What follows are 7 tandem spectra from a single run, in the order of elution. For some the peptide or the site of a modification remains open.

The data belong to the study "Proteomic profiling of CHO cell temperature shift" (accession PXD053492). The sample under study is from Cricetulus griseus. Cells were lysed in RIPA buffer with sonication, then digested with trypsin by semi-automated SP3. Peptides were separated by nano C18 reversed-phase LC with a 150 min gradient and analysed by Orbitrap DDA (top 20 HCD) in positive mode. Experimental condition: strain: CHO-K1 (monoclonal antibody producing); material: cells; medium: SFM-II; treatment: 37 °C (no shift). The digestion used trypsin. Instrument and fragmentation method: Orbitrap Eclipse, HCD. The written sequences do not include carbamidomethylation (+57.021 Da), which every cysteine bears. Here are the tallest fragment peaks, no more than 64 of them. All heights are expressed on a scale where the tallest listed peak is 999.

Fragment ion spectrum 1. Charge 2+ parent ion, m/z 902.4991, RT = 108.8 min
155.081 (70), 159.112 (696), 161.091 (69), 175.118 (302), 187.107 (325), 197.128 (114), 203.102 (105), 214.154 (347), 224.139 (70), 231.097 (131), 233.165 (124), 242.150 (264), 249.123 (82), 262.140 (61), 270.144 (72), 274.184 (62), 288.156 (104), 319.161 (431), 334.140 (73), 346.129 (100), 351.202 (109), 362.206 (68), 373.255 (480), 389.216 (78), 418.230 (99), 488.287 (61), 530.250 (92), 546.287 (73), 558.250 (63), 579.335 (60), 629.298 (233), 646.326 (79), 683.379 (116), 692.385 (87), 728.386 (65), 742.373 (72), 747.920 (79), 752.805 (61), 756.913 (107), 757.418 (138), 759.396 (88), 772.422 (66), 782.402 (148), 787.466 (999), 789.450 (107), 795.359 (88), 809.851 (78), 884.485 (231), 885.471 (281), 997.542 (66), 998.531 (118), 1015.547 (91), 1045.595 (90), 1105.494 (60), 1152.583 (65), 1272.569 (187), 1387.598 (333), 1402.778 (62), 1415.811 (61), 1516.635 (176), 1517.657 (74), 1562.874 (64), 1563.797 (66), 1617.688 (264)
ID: QIFGEAIKQPGITFIAA
Confidence: good
Precursor error: -5.2 ppm
Bond coverage: 7 of 16
Taxon: Cricetulus griseus
Cleavage: one end was not made by the enzyme
Order not shown by the fragments: Q1-I2, G4-A6, K8-Q9, G11-I15
Fragment matches:
155.081 70 none
159.112 696 none
161.091 69 y2
175.118 302 none
187.107 325 none
197.128 114 none
203.102 105 none
214.154 347 a2
224.139 70 b2-H2O
231.097 131 none
233.165 124 none
242.150 264 b2
249.123 82 none
262.140 61 none
270.144 72 none
274.184 62 none
288.156 104 none
319.161 431 none
334.140 73 int. FGE
346.129 100 none
351.202 109 none
362.206 68 int. ITF
373.255 480 none
389.216 78 b3
418.230 99 none
488.287 61 none
530.250 92 none
546.287 73 none
558.250 63 b5-NH3
579.335 60 none
629.298 233 b6-NH3
646.326 79 b6
683.379 116 b13-H2O(2+)
692.385 87 y7
728.386 65 none
742.373 72 b7-NH3
747.920 79 none
752.805 61 none
756.913 107 b14-H2O(2+)
757.418 138 b14-NH3(2+)
759.396 88 b7
772.422 66 none
782.402 148 none
787.466 999 none
789.450 107 y8
795.359 88 none
809.851 78 none
884.485 231 none
885.471 281 none
997.542 66 b9-H2O
998.531 118 b9-NH3
1015.547 91 b9
1045.595 90 y10
1105.494 60 none
1152.583 65 b11-NH3
1272.569 187 none
1387.598 333 none
1402.778 62 none
1415.811 61 y14
1516.635 176 none
1517.657 74 none
1562.874 64 y15
1563.797 66 none
1617.688 264 none

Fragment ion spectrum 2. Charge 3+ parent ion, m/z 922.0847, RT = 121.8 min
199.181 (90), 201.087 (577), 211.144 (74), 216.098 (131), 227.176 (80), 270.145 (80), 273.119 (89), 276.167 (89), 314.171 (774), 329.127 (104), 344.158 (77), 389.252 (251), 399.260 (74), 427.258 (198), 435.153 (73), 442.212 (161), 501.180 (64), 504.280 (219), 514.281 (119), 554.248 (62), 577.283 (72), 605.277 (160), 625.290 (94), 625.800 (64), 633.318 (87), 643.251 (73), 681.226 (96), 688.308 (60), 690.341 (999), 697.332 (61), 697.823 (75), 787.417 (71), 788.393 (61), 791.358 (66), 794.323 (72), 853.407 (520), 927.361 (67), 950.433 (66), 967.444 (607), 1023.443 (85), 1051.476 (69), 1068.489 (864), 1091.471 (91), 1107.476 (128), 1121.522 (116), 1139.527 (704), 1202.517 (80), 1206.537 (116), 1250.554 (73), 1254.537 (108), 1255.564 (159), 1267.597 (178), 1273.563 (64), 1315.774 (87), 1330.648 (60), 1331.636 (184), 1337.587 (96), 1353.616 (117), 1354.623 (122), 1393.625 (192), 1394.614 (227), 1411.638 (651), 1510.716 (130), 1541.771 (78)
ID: AEILSNW[Dioxidation]NM[Oxidation]FVGSQATNYGEDLTR
Confidence: good
Precursor error: -4.5 ppm
Bond coverage: 18 of 23
Order not shown by the fragments: A1-E2, N6-M9, T23-R24
Fragment matches:
199.181 90 int. IL-CO
201.087 577 b2
211.144 74 none
216.098 131 int. SQ
227.176 80 int. IL
270.145 80 none
273.119 89 int. GSQ
276.167 89 y2
314.171 774 b3
329.127 104 none
344.158 77 int. GSQA
389.252 251 y3
399.260 74 a4
427.258 198 b4
435.153 73 none
442.212 161 none
501.180 64 none
504.280 219 y4
514.281 119 b5
554.248 62 none
577.283 72 none
605.277 160 none
625.290 94 y11-H2O(2+)
625.800 64 none
633.318 87 y5
643.251 73 none
681.226 96 none
688.308 60 none
690.341 999 y6
697.332 61 y13-H2O(2+)
697.823 75 y13-NH3(2+)
787.417 71 none
788.393 61 none
791.358 66 none
794.323 72 none
853.407 520 y7
927.361 67 none
950.433 66 y8-NH3
967.444 607 y8
1023.443 85 none
1051.476 69 y9-NH3
1068.489 864 y9
1091.471 91 none
1107.476 128 b9
1121.522 116 y10-H2O
1139.527 704 y10
1202.517 80 none
1206.537 116 none
1250.554 73 y11-NH3
1254.537 108 b10
1255.564 159 none
1267.597 178 y11
1273.563 64 y22-H2O(2+)
1315.774 87 none
1330.648 60 none
1331.636 184 none
1337.587 96 y12-NH3
1353.616 117 b11
1354.623 122 y12
1393.625 192 b12-NH3
1394.614 227 y13-NH3
1411.638 651 y13
1510.716 130 y14
1541.771 78 none

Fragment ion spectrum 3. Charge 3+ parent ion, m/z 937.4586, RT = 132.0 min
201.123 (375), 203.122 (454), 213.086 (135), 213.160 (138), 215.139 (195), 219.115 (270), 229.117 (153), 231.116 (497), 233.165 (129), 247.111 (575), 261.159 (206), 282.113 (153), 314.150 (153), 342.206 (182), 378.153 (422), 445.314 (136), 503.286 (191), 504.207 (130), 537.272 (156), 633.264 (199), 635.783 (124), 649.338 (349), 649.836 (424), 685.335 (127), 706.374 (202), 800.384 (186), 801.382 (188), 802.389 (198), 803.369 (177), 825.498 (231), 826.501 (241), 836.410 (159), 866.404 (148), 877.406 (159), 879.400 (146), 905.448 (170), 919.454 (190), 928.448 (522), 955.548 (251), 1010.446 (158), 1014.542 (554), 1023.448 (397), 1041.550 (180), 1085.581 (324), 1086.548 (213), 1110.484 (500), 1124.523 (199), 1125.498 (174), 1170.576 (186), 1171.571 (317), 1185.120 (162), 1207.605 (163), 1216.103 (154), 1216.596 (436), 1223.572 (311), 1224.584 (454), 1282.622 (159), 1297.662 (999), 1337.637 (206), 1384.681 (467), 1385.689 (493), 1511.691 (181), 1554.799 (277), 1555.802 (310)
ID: MVM[Oxidation]PSWFDLMGLSPDAPEDEVGIKK via the M+2 peak
Confidence: tentative
Alternative assignments: M[Oxidation]VMPSWFDLMGLSPDAPEDEVGIKK via the M+2 peak, tentative
Fragment matches (top candidate):
201.123 375 none
203.122 454 a2
213.086 135 none
213.160 138 none
215.139 195 none
219.115 270 none
229.117 153 none
231.116 497 b2
233.165 129 none
247.111 575 none
261.159 206 none
282.113 153 none
314.150 153 none
342.206 182 none
378.153 422 b3
445.314 136 y4
503.286 191 none
504.207 130 none
537.272 156 none
633.264 199 int. PSWFD
635.783 124 none
649.338 349 y12(2+)
649.836 424 y12(2+) isotope
685.335 127 none
706.374 202 none
800.384 186 none
801.382 188 none
802.389 198 none
803.369 177 none
825.498 231 none
826.501 241 none
836.410 159 none
866.404 148 none
877.406 159 none
879.400 146 none
905.448 170 none
919.454 190 none
928.448 522 none
955.548 251 none
1010.446 158 none
1014.542 554 y9
1023.448 397 none
1041.550 180 none
1085.581 324 y10
1086.548 213 none
1110.484 500 none
1124.523 199 none
1125.498 174 none
1170.576 186 none
1171.571 317 none
1185.120 162 none
1207.605 163 y22-NH3(2+)
1216.103 154 y22(2+)
1216.596 436 y22(2+) isotope
1223.572 311 none
1224.584 454 none
1282.622 159 none
1297.662 999 y12
1337.637 206 none
1384.681 467 y13
1385.689 493 y13 isotope
1511.691 181 b13
1554.799 277 y15
1555.802 310 y15 isotope

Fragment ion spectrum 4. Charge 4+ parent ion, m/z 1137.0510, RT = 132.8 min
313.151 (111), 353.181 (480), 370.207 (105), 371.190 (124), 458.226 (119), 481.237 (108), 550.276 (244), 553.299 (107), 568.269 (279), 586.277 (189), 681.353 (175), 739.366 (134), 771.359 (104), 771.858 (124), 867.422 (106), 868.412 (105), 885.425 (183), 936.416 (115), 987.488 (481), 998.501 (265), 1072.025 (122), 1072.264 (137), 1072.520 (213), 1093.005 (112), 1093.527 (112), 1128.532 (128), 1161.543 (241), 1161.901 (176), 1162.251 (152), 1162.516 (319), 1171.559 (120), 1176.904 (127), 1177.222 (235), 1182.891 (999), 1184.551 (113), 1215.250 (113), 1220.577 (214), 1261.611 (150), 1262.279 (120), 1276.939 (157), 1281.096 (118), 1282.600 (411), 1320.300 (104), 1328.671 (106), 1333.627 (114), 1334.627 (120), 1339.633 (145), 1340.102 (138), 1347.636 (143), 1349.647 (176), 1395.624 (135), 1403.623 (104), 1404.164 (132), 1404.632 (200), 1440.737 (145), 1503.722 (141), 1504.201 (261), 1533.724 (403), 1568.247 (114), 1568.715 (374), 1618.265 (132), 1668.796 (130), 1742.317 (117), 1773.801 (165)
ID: ELQQSLGELPNTVESLQ[Deamidated]EQVHSLLSQDHAQAM[Oxidation]PPQDFLDR
Confidence: tentative
Alternative assignments: ELQQSLGELPNTVESLQEQVHSLLSQDHAQAM[Oxidation]PPQDFLDR via the M+1 peak, speculative; ELQQSLGELPNTVESLQEQ[Deamidated]VHSLLSQDHAQAM[Oxidation]PPQDFLDR, speculative
Fragment matches (top candidate):
313.151 111 int. PNT
353.181 480 b3-H2O
370.207 105 int. LQQ
371.190 124 b3
458.226 119 none
481.237 108 b4-H2O
550.276 244 none
553.299 107 none
568.269 279 b5-H2O
586.277 189 b5
681.353 175 b6-H2O
739.366 134 b7-NH3
771.359 104 y13(2+)
771.858 124 y13(2+) isotope
867.422 106 b8-H2O
868.412 105 b8-NH3
885.425 183 b8
936.416 115 y16(2+)
987.488 481 y8
998.501 265 b9
1072.025 122 none
1072.264 137 none
1072.520 213 none
1093.005 112 y19(2+)
1093.527 112 none
1128.532 128 none
1161.543 241 y20(2+)
1161.901 176 none
1162.251 152 none
1162.516 319 none
1171.559 120 none
1176.904 127 none
1177.222 235 none
1182.891 999 none
1184.551 113 none
1215.250 113 none
1220.577 214 none
1261.611 150 none
1262.279 120 none
1276.939 157 none
1281.096 118 none
1282.600 411 none
1320.300 104 none
1328.671 106 b24-H2O(2+)
1333.627 114 y11
1334.627 120 y11 isotope
1339.633 145 y23(2+)
1340.102 138 none
1347.636 143 none
1349.647 176 y36(3+)
1395.624 135 y24-NH3(2+)
1403.623 104 none
1404.164 132 y24(2+)
1404.632 200 y12
1440.737 145 none
1503.722 141 none
1504.201 261 y26(2+)
1533.724 403 none
1568.247 114 none
1568.715 374 y27(2+)
1618.265 132 y28(2+)
1668.796 130 y29(2+)
1742.317 117 none
1773.801 165 none

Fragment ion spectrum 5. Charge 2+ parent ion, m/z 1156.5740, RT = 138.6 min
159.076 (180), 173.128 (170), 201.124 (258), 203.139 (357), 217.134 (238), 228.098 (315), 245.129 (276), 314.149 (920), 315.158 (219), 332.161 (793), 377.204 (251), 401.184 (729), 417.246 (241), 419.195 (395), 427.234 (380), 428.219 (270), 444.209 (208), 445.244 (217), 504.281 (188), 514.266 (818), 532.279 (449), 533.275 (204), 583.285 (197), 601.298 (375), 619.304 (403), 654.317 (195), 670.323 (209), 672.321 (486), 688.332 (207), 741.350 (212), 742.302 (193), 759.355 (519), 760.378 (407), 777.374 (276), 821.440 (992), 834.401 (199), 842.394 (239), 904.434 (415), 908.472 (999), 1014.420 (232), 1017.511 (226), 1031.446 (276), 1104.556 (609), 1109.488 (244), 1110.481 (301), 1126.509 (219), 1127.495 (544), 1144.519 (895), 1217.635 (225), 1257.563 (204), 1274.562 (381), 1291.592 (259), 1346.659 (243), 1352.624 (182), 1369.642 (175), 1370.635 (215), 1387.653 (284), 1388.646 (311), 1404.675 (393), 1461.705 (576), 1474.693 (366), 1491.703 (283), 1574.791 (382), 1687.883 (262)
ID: SLNENNSTGNIFISPFSISSAL
Confidence: good
Precursor error: +0.1 ppm
Bond coverage: 9 of 21
Taxon: Cricetulus griseus
Cleavage: one end was not made by the enzyme
Order not shown by the fragments: S1-L2, N3-E4, N5-N10, P15-I18, A21-L22
Fragment matches:
159.076 180 none
173.128 170 a2
201.124 258 b2
203.139 357 y2
217.134 238 none
228.098 315 none
245.129 276 none
314.149 920 int. SPF-H2O
315.158 219 none
332.161 793 int. SPF
377.204 251 y4
401.184 729 none
417.246 241 none
419.195 395 int. SPFS
427.234 380 none
428.219 270 none
444.209 208 b4
445.244 217 int. FISP
504.281 188 none
514.266 818 none
532.279 449 int. PFSIS
533.275 204 none
583.285 197 none
601.298 375 none
619.304 403 none
654.317 195 none
670.323 209 none
672.321 486 none
688.332 207 none
741.350 212 none
742.302 193 b7-NH3
759.355 519 none
760.378 407 none
777.374 276 none
821.440 992 y8
834.401 199 none
842.394 239 none
904.434 415 none
908.472 999 y9
1014.420 232 b10-NH3
1017.511 226 none
1031.446 276 b10
1104.556 609 none
1109.488 244 none
1110.481 301 none
1126.509 219 b11-H2O
1127.495 544 b11-NH3
1144.519 895 b11
1217.635 225 none
1257.563 204 none
1274.562 381 b12-NH3
1291.592 259 b12
1346.659 243 none
1352.624 182 none
1369.642 175 none
1370.635 215 none
1387.653 284 b13-NH3
1388.646 311 b13-NH3 isotope
1404.675 393 b13
1461.705 576 none
1474.693 366 b14-NH3
1491.703 283 b14
1574.791 382 none
1687.883 262 none

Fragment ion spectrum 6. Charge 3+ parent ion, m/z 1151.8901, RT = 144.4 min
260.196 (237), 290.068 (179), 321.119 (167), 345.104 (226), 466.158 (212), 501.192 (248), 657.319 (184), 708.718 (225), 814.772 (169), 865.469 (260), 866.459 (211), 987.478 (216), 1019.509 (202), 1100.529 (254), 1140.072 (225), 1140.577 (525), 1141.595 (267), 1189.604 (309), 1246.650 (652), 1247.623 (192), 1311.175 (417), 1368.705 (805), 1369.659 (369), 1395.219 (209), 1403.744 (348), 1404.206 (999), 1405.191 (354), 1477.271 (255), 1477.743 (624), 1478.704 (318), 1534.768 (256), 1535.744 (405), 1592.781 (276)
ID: GVDNNFADELVELSTALEHQ[Deamidated]EYITFLEDLK
Confidence: fair
Fragment matches:
260.196 237 y2
290.068 179 none
321.119 167 none
345.104 226 none
466.158 212 none
501.192 248 none
657.319 184 none
708.718 225 none
814.772 169 none
865.469 260 y7
866.459 211 none
987.478 216 none
1019.509 202 y17(2+)
1100.529 254 none
1140.072 225 none
1140.577 525 y19(2+)
1141.595 267 none
1189.604 309 none
1246.650 652 y21(2+)
1247.623 192 none
1311.175 417 y22(2+)
1368.705 805 none
1369.659 369 none
1395.219 209 none
1403.744 348 none
1404.206 999 y24(2+)
1405.191 354 none
1477.271 255 none
1477.743 624 y25(2+)
1478.704 318 none
1534.768 256 y26(2+)
1535.744 405 none
1592.781 276 none

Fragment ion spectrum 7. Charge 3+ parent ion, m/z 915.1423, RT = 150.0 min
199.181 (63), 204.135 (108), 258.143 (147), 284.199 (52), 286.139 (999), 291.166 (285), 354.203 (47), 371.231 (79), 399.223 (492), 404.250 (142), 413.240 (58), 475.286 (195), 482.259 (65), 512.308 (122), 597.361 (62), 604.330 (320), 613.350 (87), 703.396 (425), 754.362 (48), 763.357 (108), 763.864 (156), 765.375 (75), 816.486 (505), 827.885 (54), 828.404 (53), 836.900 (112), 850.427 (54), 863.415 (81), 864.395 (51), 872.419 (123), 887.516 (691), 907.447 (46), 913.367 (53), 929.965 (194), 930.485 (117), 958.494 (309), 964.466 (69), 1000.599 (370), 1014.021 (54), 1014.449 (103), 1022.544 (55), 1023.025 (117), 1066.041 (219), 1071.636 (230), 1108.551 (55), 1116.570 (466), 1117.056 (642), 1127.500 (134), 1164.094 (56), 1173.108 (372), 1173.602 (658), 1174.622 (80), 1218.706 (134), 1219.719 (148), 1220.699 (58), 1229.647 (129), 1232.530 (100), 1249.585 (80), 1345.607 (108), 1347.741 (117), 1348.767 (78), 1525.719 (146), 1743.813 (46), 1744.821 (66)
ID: no reliable match